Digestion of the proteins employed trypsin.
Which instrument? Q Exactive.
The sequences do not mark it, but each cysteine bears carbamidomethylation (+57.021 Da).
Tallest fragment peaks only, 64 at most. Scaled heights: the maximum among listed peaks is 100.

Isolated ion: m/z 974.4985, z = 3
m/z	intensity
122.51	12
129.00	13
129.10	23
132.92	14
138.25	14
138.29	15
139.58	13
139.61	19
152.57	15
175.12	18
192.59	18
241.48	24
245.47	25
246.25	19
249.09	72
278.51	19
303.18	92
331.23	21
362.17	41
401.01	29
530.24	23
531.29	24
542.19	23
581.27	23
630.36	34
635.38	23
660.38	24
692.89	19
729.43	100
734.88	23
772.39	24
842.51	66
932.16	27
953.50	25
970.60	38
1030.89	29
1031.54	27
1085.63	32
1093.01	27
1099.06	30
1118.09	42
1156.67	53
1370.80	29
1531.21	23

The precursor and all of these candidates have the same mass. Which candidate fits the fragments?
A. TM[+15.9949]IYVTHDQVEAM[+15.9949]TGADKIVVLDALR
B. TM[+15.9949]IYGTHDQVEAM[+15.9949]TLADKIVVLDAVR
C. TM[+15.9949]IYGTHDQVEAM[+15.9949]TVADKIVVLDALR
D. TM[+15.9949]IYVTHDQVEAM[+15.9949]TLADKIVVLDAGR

D - TM[+15.9949]IYVTHDQVEAM[+15.9949]TLADKIVVLDAGR. For the b and y ions, the match counts are 6 for A, 3 for B, 3 for C and 14 for D.

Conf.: firm
Identified fragments:
y7: 729.43
y3: 303.18
b2: 249.09
y8: 842.51
y11: 1156.67
b3: 362.17
y9: 970.60
y6: 630.36
y10: 1085.63
y20^2: 1099.06
y13: 1370.80
y5: 531.29
y12^2: 635.38
y1: 175.12